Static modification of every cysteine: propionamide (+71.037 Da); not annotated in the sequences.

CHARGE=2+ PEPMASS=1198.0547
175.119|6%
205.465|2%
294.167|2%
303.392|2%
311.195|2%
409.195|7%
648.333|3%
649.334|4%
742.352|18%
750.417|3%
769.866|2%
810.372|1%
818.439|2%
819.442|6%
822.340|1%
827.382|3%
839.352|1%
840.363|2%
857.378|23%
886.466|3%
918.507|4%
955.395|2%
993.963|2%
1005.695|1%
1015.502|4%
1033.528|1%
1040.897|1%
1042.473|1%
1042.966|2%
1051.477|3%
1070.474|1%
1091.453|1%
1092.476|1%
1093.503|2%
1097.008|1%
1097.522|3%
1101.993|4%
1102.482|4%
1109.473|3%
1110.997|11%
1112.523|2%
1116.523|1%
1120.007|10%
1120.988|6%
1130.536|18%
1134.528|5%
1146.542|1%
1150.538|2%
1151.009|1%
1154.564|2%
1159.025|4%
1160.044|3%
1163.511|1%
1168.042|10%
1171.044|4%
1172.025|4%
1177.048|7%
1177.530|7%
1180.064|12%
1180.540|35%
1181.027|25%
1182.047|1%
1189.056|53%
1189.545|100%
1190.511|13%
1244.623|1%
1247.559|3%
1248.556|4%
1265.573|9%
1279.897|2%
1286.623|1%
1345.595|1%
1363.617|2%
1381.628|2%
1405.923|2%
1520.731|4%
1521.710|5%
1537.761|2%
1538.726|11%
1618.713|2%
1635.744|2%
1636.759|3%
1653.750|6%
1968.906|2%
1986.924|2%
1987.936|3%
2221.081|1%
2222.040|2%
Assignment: HRDLLHNEDRHDDYFQER
How sure: 99%
Other candidates: n/a
Formula: C101H147N35O34 | Calculated monoisotopic mass: 2394.0850 Da | Explained intensity: 61% | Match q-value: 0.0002 | From protein: Cleavage and polyadenylation specificity factor subunit 7 (CPSF7, Q8N684) | Position in protein: 438-455 | Protein's organism: Homo sapiens
Marked peaks:
1189.55	prec-NH3++
1189.06	prec-H2O++
857.38	y(6)
742.35	y(5)
1130.54	b(9)
1111.00	b(17)++
1538.73	b(12)
1265.57	y(9)
409.20	b(3)
1653.75	b(13)
175.12	y(1)
1521.71	b(12)-NH3
1101.99	b(17)-H2O++
1102.48	b(17)-NH3++
1248.56	y(9)-NH3
1015.50	b(8)
1520.73	b(12)-H2O
1636.76	b(13)-H2O isotope
1109.47	y(8)
827.38	b(13)++
1051.48	y(16)++
1247.56	y(9)-H2O
1987.94	y(15) isotope
886.47	b(7)
840.36	y(6)-NH3
769.87	b(12)++
1112.52	b(9)-H2O
1635.74	b(13)-H2O
993.96	y(15)++
1042.97	y(16)-NH3++
294.17	b(2)
1986.92	y(15)
1968.91	y(15)-H2O
955.40	y(7)-NH3
1286.62	b(10)
1042.47	y(16)-H2O++
1091.45	y(8)-H2O

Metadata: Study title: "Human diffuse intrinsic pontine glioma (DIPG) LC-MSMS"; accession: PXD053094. The sample originates from Homo sapiens. Experimental condition: material: anti-Flag immunoprecipitate from whole-cell lysate; extract: Flag affinity pull-down, SDS-PAGE gel bands. The enzyme used for digestion was trypsin. Instrument = Q Exactive HF; fragmentation = HCD.